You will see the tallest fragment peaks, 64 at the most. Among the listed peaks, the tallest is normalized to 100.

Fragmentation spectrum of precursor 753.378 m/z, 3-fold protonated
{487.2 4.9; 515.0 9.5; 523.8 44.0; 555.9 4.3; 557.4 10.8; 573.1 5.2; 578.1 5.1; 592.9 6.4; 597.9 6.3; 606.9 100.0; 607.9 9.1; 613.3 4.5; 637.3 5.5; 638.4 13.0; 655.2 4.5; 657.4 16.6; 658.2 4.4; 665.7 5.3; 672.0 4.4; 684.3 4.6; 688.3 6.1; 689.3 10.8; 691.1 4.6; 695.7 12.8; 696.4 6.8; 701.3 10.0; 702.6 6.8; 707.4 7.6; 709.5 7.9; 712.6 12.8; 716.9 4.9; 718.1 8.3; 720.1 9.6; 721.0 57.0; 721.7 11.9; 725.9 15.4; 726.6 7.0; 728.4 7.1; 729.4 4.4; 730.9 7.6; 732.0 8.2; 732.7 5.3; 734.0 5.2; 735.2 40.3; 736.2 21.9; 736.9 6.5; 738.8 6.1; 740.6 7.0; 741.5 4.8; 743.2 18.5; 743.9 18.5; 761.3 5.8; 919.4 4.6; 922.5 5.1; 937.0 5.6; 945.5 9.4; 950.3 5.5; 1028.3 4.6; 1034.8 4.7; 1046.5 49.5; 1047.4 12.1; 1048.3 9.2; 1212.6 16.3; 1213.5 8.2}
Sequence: RPAEPPLPSPAVPGGGSGSNN(+0.98)GNK
Estimated confidence: 60%
Alternatives: RPAEPPLPSPAVPGGGSGSN(+0.98)NGNK - 10%; RPAEPPLPSPAVPGGGSGSNNGN(+0.98)K - 10%
Matched peaks under the best match: y12 at 1046.5 | y12^2+ at 523.8 | y15^2+ +PAV at 657.4 | y16^2+ +S at 701.3 | b9 at 945.5 | b11^2+ +PA at 557.4 | b12 +V at 1212.6 | b12^2+ at 606.9 | b15^2+ +PGG at 712.6 | b16-18^2+ at 732.0 | y12 13C at 1047.4 | b12 13C at 1213.5

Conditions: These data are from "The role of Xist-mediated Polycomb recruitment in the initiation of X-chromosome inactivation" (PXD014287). The sample was sourced from Mus musculus. Proteins were subjected to digestion with trypsin. Instrument used: LTQ Orbitrap Velos. Expect fragment mass errors of up to 0.5 m/z.